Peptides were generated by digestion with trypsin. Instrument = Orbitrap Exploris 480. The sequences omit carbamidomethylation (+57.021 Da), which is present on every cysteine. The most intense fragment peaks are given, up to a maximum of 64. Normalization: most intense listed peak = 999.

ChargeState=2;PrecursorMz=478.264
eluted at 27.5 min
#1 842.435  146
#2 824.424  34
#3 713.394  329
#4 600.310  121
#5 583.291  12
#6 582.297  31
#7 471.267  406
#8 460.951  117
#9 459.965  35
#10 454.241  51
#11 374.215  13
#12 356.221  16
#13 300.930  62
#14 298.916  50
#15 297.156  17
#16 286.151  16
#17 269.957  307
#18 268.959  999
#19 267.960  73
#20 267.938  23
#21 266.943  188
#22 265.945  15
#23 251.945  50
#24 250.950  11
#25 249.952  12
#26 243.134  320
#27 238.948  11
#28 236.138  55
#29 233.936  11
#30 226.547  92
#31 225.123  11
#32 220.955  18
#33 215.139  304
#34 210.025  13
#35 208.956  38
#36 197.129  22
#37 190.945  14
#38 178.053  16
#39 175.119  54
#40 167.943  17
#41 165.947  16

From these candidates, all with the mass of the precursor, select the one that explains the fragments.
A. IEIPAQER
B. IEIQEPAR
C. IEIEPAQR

C. Matched b and y fragment ions: 6 for A, 6 for B and 9 for C.

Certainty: almost certain, 99%
Ion assignments: y1 175.119 | a2 215.139 | b2-H2O 225.123 | y4++ 236.138 | b2 243.134 | y2-NH3 286.151 | internal-PAQ 297.156 | b3 356.221 | y3 374.215 | y4-NH3 454.241 | y4 471.267 | y5-H2O 582.297 | y5 600.310 | y6 713.394 | y7-H2O 824.424 | y7 842.435